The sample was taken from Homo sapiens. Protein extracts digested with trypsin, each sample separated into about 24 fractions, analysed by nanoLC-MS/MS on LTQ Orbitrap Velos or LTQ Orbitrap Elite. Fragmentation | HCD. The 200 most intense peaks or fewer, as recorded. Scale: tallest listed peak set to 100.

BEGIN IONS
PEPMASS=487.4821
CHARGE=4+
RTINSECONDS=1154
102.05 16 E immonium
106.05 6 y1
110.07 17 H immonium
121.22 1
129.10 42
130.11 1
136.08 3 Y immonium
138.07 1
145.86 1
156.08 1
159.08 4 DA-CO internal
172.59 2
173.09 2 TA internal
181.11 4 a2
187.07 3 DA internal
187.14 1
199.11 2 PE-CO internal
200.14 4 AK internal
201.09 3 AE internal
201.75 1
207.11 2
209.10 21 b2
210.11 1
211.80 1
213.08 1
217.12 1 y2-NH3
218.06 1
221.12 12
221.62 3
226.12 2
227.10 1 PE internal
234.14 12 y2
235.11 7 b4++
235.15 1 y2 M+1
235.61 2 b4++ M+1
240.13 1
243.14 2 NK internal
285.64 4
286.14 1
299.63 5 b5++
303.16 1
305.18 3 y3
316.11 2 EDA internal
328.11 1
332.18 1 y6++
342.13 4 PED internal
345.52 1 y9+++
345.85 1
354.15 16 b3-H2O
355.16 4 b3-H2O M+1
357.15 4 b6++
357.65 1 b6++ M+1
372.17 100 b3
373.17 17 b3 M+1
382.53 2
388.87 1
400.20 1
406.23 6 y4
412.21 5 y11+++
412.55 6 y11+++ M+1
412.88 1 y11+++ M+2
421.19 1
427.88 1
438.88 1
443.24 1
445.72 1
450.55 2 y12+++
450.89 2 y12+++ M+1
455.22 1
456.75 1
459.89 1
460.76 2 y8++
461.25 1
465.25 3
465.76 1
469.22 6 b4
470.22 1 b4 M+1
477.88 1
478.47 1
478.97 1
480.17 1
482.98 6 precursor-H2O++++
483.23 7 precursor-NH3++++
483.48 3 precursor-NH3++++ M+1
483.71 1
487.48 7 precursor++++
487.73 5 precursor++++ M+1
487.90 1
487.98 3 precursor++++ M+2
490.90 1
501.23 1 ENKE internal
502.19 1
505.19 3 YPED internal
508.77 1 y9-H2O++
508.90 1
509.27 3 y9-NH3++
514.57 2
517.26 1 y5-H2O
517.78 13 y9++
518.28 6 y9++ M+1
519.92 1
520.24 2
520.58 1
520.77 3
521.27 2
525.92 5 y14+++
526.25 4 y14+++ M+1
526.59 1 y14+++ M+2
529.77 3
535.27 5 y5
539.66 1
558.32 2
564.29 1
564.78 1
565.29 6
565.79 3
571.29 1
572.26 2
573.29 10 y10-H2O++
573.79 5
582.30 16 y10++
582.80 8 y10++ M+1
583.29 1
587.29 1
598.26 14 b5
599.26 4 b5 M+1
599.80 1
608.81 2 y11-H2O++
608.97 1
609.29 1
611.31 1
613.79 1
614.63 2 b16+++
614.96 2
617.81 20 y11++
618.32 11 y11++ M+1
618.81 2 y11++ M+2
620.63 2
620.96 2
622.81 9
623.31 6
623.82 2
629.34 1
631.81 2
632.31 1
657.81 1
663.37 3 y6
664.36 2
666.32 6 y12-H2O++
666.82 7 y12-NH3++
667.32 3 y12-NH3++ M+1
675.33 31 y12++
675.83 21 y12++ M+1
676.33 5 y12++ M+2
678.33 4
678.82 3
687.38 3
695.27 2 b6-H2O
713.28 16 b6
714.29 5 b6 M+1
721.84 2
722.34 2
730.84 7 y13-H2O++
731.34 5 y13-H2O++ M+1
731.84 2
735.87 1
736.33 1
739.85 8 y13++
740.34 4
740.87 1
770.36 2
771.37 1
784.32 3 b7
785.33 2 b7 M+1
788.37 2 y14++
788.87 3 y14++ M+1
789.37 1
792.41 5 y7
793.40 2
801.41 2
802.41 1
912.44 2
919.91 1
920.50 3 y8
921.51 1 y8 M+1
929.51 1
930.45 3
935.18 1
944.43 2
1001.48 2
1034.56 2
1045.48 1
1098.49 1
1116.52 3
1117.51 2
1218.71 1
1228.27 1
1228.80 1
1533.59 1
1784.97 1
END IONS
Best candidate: HAYPEDAENKEKETAKS 99%
Modified residues: none
Elemental formula: C82H127N23O32
Calculated monoisotopic mass: 1945.9017 Da
Share of listed intensity explained: 72%
Bond coverage: 15 of 16
Protein: Chromobox protein homolog 5 (CBX5, P45973)
Location: 175-191
Taxon: Homo sapiens
Precursor neutral mass: 1945.899 Da